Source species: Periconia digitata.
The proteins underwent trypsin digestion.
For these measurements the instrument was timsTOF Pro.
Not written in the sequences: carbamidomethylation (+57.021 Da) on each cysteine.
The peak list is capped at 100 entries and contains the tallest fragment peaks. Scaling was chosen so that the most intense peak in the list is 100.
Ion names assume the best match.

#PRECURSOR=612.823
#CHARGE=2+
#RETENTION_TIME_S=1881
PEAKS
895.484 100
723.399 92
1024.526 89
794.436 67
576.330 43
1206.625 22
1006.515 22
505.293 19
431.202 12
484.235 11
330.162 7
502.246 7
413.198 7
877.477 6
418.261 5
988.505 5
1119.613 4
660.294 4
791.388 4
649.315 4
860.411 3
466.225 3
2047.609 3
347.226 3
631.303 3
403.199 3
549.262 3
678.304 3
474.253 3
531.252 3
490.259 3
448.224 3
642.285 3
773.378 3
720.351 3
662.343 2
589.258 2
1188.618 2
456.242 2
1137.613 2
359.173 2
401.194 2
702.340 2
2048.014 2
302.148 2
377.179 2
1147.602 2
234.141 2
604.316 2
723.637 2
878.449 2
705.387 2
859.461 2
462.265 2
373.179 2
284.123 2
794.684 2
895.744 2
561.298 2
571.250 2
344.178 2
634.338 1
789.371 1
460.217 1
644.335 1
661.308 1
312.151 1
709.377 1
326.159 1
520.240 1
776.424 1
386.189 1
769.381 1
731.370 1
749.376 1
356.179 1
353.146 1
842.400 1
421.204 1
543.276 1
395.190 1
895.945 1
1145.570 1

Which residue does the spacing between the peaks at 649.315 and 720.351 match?
They sit 71.036 apart, and that matches alanine (A) (residue mass 71.037).

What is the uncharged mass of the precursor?
First m/z − 1.00728, then × 2: 1223.631 Da.

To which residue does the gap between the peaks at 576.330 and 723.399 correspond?
Difference 147.069, in line with phenylalanine (F) (residue mass 147.068).

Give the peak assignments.
234.141 [y2], 312.151 [b3-H2O], 330.162 [b3], 344.178 [int. LET], 347.226 [y3], 377.179 [int. AFAS], 413.198 [b4-H2O], 418.261 [y4], 474.253 [a5], 484.235 [b5-H2O], 502.246 [b5], 505.293 [y5], 576.330 [y6], 604.316 [prec-NH3++], 631.303 [b6-H2O], 649.315 [b6], 702.340 [b7-H2O], 705.387 [y7-H2O], 720.351 [b7], 723.399 [y7], 776.424 [y8-H2O], 789.371 [b8-H2O], 794.436 [y8], 860.411 [b9-H2O], 877.477 [y9-H2O], 878.449 [y9-NH3], 895.484 [y9], 1006.515 [y10-H2O], 1024.526 [y10], 1137.613 [y11]

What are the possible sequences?
SLETAFASAISK 99%